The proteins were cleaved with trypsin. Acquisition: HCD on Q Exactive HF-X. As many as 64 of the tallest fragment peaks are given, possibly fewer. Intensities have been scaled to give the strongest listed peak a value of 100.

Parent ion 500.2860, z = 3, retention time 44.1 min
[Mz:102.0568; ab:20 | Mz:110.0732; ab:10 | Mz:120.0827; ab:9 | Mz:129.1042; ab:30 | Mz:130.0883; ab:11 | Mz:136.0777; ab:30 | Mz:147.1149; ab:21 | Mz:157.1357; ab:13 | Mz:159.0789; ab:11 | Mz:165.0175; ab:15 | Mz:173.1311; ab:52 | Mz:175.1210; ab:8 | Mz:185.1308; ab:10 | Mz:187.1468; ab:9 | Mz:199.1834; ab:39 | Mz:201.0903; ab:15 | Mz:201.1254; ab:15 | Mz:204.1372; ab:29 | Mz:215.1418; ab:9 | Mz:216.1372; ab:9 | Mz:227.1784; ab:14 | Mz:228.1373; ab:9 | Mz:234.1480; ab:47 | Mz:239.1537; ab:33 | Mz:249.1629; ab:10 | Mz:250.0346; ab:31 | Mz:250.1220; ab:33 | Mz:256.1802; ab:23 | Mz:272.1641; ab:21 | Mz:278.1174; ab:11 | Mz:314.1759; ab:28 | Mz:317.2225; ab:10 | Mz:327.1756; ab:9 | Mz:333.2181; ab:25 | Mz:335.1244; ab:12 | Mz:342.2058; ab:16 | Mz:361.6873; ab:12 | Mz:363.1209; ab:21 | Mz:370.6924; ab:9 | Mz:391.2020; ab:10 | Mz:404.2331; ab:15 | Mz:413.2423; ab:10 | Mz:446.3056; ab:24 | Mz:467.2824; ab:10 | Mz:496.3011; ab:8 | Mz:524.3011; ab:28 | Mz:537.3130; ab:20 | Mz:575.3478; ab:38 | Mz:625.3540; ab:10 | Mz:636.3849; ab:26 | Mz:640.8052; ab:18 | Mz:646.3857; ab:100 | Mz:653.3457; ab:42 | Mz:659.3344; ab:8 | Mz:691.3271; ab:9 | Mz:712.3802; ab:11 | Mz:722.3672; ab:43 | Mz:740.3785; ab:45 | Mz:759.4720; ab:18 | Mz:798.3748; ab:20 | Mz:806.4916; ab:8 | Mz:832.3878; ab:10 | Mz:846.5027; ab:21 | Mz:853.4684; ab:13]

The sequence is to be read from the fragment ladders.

The precursor appears at m/z 500.2860 with charge 3+; its neutral mass is 1497.836 Da.

y series, read from the C-terminus, starting from water plus a proton (19.018):
y1 147.1149: +128.0971 = K
y2 234.1480: +87.0331 = S
y3 333.2181: +99.0701 = V
y4 446.3056: +113.0875 = L/I
y5 575.3478: +129.0422 = E
y6 646.3857: +71.0379 = A
y7 759.4720: +113.0863 = L/I
y8 846.5027: +87.0307 = S
From the end of the y ladder to the whole peptide (MH+): 652.34 = a gap, left open

b ladder, starting at 1.007 for a proton, read from the N-terminus:
b2 256.1802: +255.1729 = perhaps R + V (order unknown)
b4 467.2824: +211.1022 = perhaps N + P (order unknown)
b5 524.3011: +57.0187 = G
b6 653.3457: +129.0446 = E
b7 740.3785: +87.0328 = S
b8 853.4684: +113.0899 = L/I

These singly charged ions give only part of the sequence: [255.1729 Da][211.1022 Da]GESLAELVSK. Leu and Ile weigh the same, so both are written L.

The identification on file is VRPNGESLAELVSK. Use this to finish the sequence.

255.1729: VR, 255.170 by calculation
211.1022: PN, 211.096 by calculation
Calculated mass 1497.815 Da; observed 1497.836 Da.

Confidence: 0.99
Annotated peaks: imm. E 102.06 | b2-NH3++ 120.08 | y1-H2O 129.10 | y1-NH3 130.09 | y1 147.11 | LA-CO internal 157.14 | SL-CO internal 173.13 | LA internal 185.13 | AE internal 201.09 | SL internal 201.13 | y4-NH3++ 215.14 | y2-H2O 216.14 | y2 234.15 | b2-NH3 239.15 | b2 256.18 | SLA internal 272.16 | LAE internal 314.18 | b6++ 327.18 | y3 333.22 | ELV internal 342.21 | b7-H2O++ 361.69 | b7++ 370.69 | AELV internal 413.24 | y4 446.31 | b4 467.28 | b5 524.30 | y5 575.35 | a6 625.35 | y6 646.39 | b6 653.35 | a7 712.38 | b7-H2O 722.37 | b7 740.38 | y7 759.47 | y8 846.50 | b8 853.47